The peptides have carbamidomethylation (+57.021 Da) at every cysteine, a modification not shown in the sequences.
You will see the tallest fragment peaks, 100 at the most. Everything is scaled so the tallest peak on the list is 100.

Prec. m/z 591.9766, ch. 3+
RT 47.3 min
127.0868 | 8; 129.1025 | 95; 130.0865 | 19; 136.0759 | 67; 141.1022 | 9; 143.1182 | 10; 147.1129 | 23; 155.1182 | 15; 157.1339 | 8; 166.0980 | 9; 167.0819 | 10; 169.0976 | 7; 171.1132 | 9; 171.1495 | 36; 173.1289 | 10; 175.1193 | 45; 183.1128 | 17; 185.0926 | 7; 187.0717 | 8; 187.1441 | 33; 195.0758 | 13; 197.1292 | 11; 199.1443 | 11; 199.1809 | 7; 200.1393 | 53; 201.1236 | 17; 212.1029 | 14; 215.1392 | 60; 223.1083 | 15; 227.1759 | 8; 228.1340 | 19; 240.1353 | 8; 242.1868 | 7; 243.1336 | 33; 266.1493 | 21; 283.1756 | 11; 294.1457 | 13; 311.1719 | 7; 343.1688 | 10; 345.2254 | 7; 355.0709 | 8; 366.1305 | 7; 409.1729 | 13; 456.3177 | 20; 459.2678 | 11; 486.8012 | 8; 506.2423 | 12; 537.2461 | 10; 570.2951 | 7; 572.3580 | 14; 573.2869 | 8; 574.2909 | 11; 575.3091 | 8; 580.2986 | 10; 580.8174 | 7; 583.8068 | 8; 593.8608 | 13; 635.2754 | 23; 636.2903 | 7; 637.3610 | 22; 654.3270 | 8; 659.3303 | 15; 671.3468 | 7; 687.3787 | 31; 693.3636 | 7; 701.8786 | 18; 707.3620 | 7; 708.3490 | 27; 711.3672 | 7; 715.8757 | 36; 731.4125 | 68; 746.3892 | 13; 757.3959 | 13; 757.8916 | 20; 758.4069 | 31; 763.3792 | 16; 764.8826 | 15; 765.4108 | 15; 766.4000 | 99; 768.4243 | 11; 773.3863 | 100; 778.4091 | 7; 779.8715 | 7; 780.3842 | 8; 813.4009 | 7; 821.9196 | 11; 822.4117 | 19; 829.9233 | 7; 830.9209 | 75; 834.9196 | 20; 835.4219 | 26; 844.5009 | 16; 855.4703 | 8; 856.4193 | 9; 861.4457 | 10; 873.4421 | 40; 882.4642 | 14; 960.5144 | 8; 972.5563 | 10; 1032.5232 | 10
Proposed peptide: LEEELRQLKEEMAR
Probability: 99%
Modified residues: none; Calculated monoisotopic mass: 1772.9091 Da; Precursor mass error: -0.6 ppm; Share of listed intensity explained: 26%; Precursor neutral mass: 1772.908 Da; Stretches of unproven order: R6-L8, E11-M12
Fragment assignments: y1 = 175.1193; a2 = 215.1392; b2 = 243.1336; y4 = 506.2423; y9++ = 580.8174; y5 = 635.2754; y10++ = 637.3610; y11-NH3++ = 693.3636; y11++ = 701.8786; y12-H2O++ = 757.3959; y12-NH3++ = 757.8916; y6 = 763.3792; b12++ = 764.8826; y12++ = 766.4000; y13-H2O++ = 821.9196; y13-NH3++ = 822.4117; y13++ = 830.9209

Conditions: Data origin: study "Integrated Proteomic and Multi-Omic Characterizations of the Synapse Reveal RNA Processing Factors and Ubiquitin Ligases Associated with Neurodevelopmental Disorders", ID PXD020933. The study's record names Homo sapiens and Mus musculus. PSD fractionation (sucrose/Triton/deoxycholate) or antibody immunoprecipitation from cortex lysate; SDS-PAGE, gel slices trypsin-digested, peptides extracted, stage-tip desalting; nanoLC (EASY-nLC1200) on Q Exactive Plus Orbitrap. Conditions of this sample: strain: hiPSC-derived induced neurons; material: induced neurons; time: 3 weeks; extract: postsynaptic density fraction. For digestion, trypsin was used. Fragmentation type: HCD.